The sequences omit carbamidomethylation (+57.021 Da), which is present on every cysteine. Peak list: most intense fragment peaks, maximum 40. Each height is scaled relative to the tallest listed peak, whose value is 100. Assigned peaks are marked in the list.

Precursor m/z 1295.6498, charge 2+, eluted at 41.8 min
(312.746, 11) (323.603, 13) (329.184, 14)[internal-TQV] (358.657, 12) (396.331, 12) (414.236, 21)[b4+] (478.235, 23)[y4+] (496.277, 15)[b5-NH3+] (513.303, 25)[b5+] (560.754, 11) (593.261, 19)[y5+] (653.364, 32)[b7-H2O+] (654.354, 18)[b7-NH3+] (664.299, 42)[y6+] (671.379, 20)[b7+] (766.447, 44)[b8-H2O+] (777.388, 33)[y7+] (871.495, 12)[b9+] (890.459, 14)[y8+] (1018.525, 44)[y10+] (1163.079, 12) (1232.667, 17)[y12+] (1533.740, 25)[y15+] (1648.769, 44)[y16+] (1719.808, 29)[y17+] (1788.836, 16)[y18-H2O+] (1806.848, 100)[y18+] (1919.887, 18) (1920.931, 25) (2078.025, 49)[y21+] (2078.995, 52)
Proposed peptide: AITQVGTISAN[Deamidated]GDETIGAIIADAMEK 98%
Modifications: deamidation on N11; Intensity explained: 80%; Bond coverage: 14 of 25; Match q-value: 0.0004; Protein match: Chaperonin GroEL 1 (groEL1, Q1D3Y5); Protein positions: 143-168; Taxon: Myxococcus xanthus

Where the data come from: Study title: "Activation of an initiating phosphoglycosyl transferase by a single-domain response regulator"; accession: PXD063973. Sample source (organism): Myxococcus xanthus DK 1622. Sample conditions: strain: DK1622 background; material: cells. Digestion: trypsin. The fragmentation method was HCD, and the measurements were made on Orbitrap Exploris 480.